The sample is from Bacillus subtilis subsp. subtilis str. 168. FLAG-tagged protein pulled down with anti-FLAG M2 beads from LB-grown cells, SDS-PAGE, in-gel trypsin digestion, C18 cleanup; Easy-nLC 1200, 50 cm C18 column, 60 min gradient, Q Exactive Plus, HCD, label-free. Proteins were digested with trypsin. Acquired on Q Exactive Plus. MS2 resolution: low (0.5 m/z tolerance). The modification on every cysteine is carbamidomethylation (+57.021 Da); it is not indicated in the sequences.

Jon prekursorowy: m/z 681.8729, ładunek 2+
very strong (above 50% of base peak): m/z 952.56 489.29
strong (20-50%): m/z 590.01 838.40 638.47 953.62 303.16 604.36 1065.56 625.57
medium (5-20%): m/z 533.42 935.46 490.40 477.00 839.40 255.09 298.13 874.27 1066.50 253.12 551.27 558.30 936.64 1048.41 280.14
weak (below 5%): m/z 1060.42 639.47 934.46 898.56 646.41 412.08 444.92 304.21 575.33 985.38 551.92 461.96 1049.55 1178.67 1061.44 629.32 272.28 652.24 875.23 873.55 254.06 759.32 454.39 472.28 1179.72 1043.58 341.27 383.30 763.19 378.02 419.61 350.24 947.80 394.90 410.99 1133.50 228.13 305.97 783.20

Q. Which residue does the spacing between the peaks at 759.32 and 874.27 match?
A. The gap comes to 114.95. The residue that fits is aspartate (D), residue mass 115.03.

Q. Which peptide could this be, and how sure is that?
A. IALINYADGEKR, probability 99%

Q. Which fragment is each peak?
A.
280.14	b3-H2O
298.13	b3
303.16	y2
383.30	a4
472.28	y4-NH3
477.00	y8^2+
489.29	y4
490.40	y4 13C
533.42	y9^2+
590.01	y10^2+
604.36	y5
625.57	y11^2+
759.32	b7
838.40	y7
839.40	y7 13C
874.27	b8
875.23	b8 13C
934.46	y8-H2O
935.46	y8-NH3
936.64	y8-NH3 13C
952.56	y8
953.62	y8 13C
1043.58	b10-NH3
1048.41	y9-NH3
1049.55	y9-NH3 13C
1060.42	b10
1061.44	b10 13C
1065.56	y9
1066.50	y9 13C
1178.67	y10
1179.72	y10 13C

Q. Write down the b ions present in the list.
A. b3, b7, b8 and b10.

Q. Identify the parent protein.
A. Large ribosomal subunit protein uL2 (rplB, P42919), residues 91 to 102.